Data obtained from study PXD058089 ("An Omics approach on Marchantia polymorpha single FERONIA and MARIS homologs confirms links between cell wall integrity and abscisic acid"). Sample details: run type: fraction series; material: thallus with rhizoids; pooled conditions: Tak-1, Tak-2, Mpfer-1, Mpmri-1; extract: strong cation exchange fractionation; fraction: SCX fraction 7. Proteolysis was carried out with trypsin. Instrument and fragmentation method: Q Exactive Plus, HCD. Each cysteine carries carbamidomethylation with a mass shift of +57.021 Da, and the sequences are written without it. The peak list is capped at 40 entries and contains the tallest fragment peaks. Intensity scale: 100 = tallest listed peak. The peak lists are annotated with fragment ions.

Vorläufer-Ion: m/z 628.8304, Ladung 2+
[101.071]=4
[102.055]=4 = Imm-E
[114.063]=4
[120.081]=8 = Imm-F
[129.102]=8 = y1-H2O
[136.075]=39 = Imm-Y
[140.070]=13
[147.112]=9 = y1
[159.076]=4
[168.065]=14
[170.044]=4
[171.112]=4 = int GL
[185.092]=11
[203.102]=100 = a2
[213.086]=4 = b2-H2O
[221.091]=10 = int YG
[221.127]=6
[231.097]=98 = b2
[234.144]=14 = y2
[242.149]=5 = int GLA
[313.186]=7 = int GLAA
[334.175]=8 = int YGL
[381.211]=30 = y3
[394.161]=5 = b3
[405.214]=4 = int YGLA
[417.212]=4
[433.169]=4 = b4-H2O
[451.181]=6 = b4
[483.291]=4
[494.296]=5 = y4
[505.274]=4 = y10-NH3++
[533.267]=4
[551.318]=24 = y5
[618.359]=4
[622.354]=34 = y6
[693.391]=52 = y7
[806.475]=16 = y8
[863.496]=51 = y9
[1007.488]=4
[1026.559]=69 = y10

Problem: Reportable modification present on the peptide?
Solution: No, none to report.

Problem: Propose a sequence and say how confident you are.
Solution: TEYGLAAGIFSK
Probability: 99%
Competing matches: -

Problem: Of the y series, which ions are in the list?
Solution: y1, y2, y3, y4, y5, y6, y7, y8, y9 and y10.

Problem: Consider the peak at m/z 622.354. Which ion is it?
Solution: m/z 622.354: y6, the last 6 residues (AGIFSK), charge 1+.